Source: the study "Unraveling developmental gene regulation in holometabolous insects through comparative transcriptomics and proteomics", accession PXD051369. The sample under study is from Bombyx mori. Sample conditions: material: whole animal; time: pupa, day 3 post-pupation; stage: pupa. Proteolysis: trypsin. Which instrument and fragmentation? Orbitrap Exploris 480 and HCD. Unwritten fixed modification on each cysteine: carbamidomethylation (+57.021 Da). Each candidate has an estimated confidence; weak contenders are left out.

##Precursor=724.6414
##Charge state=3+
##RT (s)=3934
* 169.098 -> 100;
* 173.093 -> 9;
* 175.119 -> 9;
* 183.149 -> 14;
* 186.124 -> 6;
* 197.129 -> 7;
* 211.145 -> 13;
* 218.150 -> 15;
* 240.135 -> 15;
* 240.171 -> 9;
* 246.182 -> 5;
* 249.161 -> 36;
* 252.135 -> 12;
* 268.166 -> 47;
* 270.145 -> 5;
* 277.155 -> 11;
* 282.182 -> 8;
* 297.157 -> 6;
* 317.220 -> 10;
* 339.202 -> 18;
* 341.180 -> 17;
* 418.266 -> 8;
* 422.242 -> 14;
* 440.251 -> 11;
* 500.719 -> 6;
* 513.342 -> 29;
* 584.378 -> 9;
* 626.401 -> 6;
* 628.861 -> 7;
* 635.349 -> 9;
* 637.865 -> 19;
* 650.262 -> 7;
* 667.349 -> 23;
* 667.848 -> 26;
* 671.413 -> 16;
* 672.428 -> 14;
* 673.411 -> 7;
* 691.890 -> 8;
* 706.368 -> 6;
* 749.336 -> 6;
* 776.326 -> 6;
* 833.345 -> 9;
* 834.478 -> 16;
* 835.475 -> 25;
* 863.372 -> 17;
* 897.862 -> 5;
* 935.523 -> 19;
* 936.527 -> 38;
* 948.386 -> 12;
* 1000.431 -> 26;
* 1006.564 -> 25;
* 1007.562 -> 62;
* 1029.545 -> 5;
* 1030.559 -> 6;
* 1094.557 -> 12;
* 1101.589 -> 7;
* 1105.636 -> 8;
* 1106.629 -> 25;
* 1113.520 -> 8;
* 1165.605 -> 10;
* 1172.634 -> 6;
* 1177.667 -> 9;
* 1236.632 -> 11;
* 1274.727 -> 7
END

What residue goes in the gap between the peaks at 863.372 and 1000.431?
The residue matching the gap of 137.059 is histidine (H), residue mass 137.059.

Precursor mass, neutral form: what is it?
2170.902 Da. Working: subtract the proton mass 1.00728 from the m/z, then multiply by 3.

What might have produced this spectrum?
YLTENCDYLHNVECGER [almost certain, 99%]

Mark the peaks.
249.161 a2
1000.431 y8
863.372 y7
948.386 y15^2+
277.155 b2
833.345 y13^2+
175.119 y1
1113.520 y9
650.262 y5
776.326 y12^2+
500.719 y8^2+
749.336 y6
897.862 y14^2+

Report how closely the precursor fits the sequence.
The expected m/z is 724.6422, making the error -1.1 ppm.